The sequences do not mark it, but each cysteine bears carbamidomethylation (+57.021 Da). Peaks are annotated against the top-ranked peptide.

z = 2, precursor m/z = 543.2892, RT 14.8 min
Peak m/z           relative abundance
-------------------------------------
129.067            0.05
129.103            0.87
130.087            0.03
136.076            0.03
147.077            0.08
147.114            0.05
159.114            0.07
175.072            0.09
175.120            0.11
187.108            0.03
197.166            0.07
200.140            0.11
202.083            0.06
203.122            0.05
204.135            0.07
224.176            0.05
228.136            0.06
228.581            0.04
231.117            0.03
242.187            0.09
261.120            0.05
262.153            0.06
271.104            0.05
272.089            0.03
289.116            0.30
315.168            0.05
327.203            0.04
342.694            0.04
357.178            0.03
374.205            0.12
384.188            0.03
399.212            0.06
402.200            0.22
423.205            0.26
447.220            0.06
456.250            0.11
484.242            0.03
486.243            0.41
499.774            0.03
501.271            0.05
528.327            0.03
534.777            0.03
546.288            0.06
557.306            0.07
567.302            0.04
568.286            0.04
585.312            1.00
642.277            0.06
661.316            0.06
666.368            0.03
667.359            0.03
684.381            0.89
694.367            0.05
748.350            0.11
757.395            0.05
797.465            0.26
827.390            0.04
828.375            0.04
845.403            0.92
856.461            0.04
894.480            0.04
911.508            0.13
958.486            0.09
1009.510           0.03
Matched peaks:
175.120,y1 +R
262.153,y2 +S
399.212,y3 +H
486.243,y4 +S
585.312,y5 +V
684.381,y6 +V
342.694,y6^2+
797.465,y7 +L
911.508,y8 +N
499.774,y9^2+ +S
175.072,b2 +SS
289.116,b3 +N
402.200,b4 +L
501.271,b5 +V
567.302,y5-H2O
568.286,y5-NH3
666.368,y6-H2O
667.359,y6-NH3
894.480,y8-NH3
271.104,b3-H2O
272.089,b3-NH3
384.188,b4-H2O
484.242,b5-NH3
147.077,a2
261.120,a3
374.205,a4
534.777,precursor-NH3^2+
159.114,internal-VS-CO
187.108,internal-VS
200.140,internal-NL-CO
202.083,internal-SN
228.136,internal-NL
315.168,internal-SNL
327.203,internal-NLV
Best match: SSNLVVSHSR, high, 99%
Mods: none | Formula: C44H76N16O16 | Calculated mass: 1084.5625 Da | Bond coverage: 9 of 9 | Protein match: GATOR2 complex protein WDR59 (WDR59, Q6PJI9) | Location: 772-781 | Species: Homo sapiens | Precursor neutral mass: 1084.564 Da | Residues whose order the peaks leave open: none

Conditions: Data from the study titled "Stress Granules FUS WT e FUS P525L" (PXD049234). The sample was taken from Homo sapiens. Experimental condition: material: stress granule immunoprecipitate; genotype: FUS P525L; treatment: anti-GFP pull-down (GFP-G3BP1); stress: sodium arsenite 0.5 mM. The digest was prepared with trypsin. For these measurements the instrument was Orbitrap Exploris 480 and fragmentation was done by HCD.